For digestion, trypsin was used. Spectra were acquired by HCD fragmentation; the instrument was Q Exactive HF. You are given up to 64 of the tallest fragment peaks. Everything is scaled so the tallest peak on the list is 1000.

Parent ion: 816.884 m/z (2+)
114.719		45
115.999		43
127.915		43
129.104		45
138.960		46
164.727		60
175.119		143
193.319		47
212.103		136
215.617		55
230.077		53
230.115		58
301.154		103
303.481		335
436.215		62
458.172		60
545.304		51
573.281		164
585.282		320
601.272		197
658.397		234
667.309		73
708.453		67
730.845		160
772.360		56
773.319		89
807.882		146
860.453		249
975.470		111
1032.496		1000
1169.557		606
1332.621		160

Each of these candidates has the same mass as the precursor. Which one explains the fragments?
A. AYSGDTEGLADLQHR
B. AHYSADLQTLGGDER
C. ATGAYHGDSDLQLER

C, sequence ATGAYHGDSDLQLER.

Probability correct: 99%
Fragment ions:
m/z 175.119: y1
m/z 212.103: b3-H2O
m/z 230.115: b3
m/z 301.154: b4
m/z 545.304: y4
m/z 573.281: a6
m/z 585.282: y10++
m/z 601.272: b6
m/z 658.397: y5
m/z 730.845: y13++
m/z 772.360: y14-H2O++
m/z 773.319: b8
m/z 807.882: p-H2O++
m/z 860.453: y7
m/z 975.470: y8
m/z 1032.496: y9
m/z 1169.557: y10
m/z 1332.621: y11